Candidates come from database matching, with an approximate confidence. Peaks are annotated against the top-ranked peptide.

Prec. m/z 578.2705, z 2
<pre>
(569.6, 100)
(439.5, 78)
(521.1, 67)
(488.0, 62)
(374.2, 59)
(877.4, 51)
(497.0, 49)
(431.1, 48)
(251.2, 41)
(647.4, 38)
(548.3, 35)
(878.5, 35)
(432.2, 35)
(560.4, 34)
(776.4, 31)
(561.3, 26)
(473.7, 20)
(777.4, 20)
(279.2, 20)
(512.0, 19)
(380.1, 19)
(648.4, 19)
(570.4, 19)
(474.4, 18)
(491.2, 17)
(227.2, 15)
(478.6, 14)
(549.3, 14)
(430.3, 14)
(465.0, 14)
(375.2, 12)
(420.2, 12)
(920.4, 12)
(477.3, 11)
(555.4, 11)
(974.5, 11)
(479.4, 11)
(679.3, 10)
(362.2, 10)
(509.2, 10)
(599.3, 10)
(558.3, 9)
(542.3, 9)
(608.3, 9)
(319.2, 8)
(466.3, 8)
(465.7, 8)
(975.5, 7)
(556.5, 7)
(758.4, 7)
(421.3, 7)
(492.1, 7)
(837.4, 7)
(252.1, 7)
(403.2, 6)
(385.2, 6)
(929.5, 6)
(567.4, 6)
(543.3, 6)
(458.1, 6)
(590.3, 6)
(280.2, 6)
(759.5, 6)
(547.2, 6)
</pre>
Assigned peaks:
319.2 → y2
420.2 → y3
548.3 → y4
647.4 → y5
776.4 → y6
877.4 → y7
439.5 → y7^2
521.1 → y8^2
279.2 → b2
380.1 → b3
509.2 → b4
608.3 → b5
837.4 → b7
974.5 → b8
403.2 → y3-17
758.4 → y6-18
362.2 → b3-18
491.2 → b4-18
590.3 → b5-18
251.2 → a2
569.6 → prec-18^2
492.1 → b4-18 13C
549.3 → y4 13C
648.4 → y5 13C
777.4 → y6 13C
878.5 → y7 13C
975.5 → b8 13C
Possible sequences: {"DYTEVKTHY": "almost certain"}
Modifications: none
Formula: C52H74N12O18
Calculated mass: 1154.5244 Da
Error: +1.8 ppm
Intensity explained: 52%
Cleavages seen: 8 of 8
From protein: FRAS1-related extracellular matrix protein 2 (FREM2, Q5SZK8)
Residues: 2585-2593
Protein's organism: Homo sapiens
Precursor neutral mass: 1154.526 Da
Residues whose order the peaks leave open: none

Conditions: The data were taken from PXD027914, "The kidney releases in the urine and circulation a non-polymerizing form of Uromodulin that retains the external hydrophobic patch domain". Source organism: Homo sapiens. Recorded for this sample: method: Orbitrap Fusion Lumos, chymotrypsin digest, CID. The sample was digested using chymotrypsin. The data were collected using CID fragmentation. Fragment m/z values are accurate only to about 0.5.